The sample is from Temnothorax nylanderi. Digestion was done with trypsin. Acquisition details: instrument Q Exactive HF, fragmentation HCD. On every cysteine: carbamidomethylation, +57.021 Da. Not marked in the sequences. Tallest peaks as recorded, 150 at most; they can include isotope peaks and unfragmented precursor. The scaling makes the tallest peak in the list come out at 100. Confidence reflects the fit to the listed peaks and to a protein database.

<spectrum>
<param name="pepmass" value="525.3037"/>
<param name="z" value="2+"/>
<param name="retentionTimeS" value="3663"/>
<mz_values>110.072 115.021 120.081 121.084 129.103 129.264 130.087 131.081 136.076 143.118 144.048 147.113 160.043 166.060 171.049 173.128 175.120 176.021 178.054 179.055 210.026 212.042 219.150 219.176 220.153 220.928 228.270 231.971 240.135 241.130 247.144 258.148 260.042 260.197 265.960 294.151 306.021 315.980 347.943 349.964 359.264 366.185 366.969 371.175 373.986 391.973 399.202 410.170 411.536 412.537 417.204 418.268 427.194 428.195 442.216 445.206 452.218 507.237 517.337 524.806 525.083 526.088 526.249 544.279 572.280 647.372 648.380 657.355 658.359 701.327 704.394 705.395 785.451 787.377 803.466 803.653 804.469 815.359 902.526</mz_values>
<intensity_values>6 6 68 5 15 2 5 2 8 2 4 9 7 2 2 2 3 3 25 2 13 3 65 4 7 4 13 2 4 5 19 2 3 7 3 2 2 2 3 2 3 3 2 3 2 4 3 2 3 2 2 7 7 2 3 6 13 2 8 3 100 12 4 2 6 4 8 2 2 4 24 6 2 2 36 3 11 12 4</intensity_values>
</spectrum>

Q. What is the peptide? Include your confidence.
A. FVVGSNSVIK [confident, 99%]

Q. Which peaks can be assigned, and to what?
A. y1 (147.113), y2 (260.197), y3 (359.264), y6 (647.372), y7 (704.394), y8 (803.466), y9 (902.526), b2 (247.144), y1-H2O (129.103), y1-NH3 (130.087), y8-H2O (785.451), a2 (219.150), Imm-F (120.081), Imm-F+i (121.084), a2+i (220.153), y7+i (705.395), y8+i (804.469)

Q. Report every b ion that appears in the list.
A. b2.